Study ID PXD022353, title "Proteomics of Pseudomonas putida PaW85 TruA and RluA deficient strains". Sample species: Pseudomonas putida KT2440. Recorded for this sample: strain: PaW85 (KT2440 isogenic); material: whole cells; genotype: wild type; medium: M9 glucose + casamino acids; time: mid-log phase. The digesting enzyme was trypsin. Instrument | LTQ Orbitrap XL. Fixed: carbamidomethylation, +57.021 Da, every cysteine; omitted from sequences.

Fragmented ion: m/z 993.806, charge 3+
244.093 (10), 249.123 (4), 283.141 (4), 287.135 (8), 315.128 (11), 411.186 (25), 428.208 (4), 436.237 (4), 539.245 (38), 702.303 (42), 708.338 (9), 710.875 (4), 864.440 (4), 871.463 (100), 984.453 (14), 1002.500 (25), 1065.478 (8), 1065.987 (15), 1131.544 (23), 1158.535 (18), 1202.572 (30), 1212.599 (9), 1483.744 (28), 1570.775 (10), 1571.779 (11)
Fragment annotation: 871.463 (y8); 436.237 (y8 2+); 1002.500 (y9); 1131.544 (y10); 1202.572 (y11); 1483.744 (y14); 1570.775 (y15); 411.186 (b4); 539.245 (b5); 702.303 (b6); 984.453 (b9); 1212.599 (y22-NH3 2+); 244.093 (int DQ); 283.141 (int PNA); 287.135 (int AQS); 315.128 (int ADQ); 708.338 (int PNAYYV); 1571.779 (y15 M+1)
Possible peptides:
1. (-17.03)-QLADQYPNAYYVSPAIAEMPAQSDVVR (90%)
PTMs: cyclisation to pyroglutamate on the N-terminus; Backbone bonds with an ion: 10 of 26; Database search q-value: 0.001; Protein match: aldehyde dehydrogenase (NAD(+)) (amaB, Q88CC3); Organism: Pseudomonas putida; Precursor neutral mass: 2978.396 Da; Stretches of unproven order: Q1-D4, P7-A9, Y10-V12, P14-I16, P20-R27